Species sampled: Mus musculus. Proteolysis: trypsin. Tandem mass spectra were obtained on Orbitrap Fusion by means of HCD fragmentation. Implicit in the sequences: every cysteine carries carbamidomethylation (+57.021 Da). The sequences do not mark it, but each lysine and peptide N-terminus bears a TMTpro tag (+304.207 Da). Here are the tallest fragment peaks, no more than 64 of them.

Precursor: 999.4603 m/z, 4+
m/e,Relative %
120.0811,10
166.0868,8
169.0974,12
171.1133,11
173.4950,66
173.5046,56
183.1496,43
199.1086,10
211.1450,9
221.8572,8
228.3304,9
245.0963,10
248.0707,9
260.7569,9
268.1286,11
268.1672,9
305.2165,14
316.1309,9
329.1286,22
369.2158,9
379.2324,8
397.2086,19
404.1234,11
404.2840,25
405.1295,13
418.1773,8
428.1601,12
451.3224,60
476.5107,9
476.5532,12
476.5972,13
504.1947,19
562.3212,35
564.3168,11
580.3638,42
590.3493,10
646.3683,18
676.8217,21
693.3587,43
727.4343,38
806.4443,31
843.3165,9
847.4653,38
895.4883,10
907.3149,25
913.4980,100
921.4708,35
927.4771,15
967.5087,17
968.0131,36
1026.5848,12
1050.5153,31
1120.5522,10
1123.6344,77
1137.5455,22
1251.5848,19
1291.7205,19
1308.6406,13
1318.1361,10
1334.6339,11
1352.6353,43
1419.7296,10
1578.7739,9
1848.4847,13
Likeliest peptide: VCELDESNTPM[Oxidation]CVCQDPTSCPAPIGEFEK (confidence 99%)
Modifications: oxidation on M11; Calculated monoisotopic mass: 3993.8060 Da; Order not fixed by the main ion series: P10-C20, P21-A22, G25-E26
Fragment assignments: 120.0811 = imm F, 169.0974 = internal-PA, 171.1133 = internal-IG, 183.1496 = internal-PI-CO, 199.1086 = internal-TP, 211.1450 = internal-PI, 245.0963 = internal-PM[Oxidation], 248.0707 = internal-SC, 268.1672 = internal-PIG, 305.2165 = tag ion, 329.1286 = internal-CPA, 379.2324 = internal-PAPI, 397.2086 = internal-PIGE, 404.1234 = internal-CQD, 404.2840 = b1, 405.1295 = internal-PM[Oxidation]C, 451.3224 = y1, 504.1947 = internal-PM[Oxidation]CV, 562.3212 = y7^2, 564.3168 = b2, 580.3638 = y2, 646.3683 = y9^2, 693.3587 = b3, 727.4343 = y3, 806.4443 = b4, 895.4883 = y5-H2O, 913.4980 = y5, 921.4708 = b5, 1026.5848 = y6, 1050.5153 = b6, 1123.6344 = y7, 1137.5455 = b7, 1251.5848 = b8, 1291.7205 = y9, 1334.6339 = b9-H2O, 1352.6353 = b9